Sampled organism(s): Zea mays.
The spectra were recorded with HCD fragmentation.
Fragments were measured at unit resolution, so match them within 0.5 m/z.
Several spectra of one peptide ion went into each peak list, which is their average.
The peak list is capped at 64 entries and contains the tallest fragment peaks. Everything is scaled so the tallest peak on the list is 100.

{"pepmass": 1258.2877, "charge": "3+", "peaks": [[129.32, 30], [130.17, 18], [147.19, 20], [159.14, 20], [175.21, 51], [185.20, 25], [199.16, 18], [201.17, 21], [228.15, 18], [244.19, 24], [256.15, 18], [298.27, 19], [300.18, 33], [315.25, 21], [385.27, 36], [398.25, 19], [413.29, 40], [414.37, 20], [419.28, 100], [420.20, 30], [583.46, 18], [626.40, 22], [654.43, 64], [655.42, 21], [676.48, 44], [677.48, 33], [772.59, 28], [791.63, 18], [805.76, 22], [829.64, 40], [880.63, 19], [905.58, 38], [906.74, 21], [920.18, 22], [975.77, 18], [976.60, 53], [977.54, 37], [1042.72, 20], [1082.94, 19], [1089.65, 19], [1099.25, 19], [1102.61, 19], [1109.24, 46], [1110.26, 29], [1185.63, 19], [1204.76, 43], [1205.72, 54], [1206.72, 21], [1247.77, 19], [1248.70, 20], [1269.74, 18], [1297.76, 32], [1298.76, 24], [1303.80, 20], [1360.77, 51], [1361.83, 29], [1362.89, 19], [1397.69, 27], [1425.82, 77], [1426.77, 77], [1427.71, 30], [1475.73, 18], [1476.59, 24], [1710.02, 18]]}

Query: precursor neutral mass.
3771.841 Da. Working: subtract the proton mass 1.00728 from the m/z, then multiply by 3.

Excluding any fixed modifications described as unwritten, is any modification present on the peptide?
Yes. What should be reported: carbamidomethylation on C11.

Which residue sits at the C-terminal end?
Arginine [R].

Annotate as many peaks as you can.
175.21 = y1, 419.28 = y3, 676.48 = y6, 791.63 = y7, 905.58 = y8, 976.60 = y9, 1089.65 = y10, 1204.76 = y11, 1303.80 = y12, 1360.77 = y13, 1475.73 = y14, 1710.02 = y16, 1082.94 = y20²⁺, 256.15 = b2, 385.27 = b3, 583.46 = b5, 654.43 = b6, 880.63 = b8, 1297.76 = b12, 1425.82 = b13, 805.76 = b15²⁺, 1269.74 = a12, 420.20 = y3 M+1, 655.42 = b6 M+1, 906.74 = y8 M+1, 977.54 = y9 M+1, 1298.76 = b12 M+1, 1361.83 = y13 M+1

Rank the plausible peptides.
1. RVEPTAPESGC(cam)LQPSDIILSFDGVDIANDGTVPFR, very high

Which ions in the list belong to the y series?
y1, y3, y6, y7, y8, y9, y10, y11, y12, y13, y14, y16 and y20.

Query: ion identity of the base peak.
m/z 419.28 = y3; the last 3 residues (PFR), charge 1+.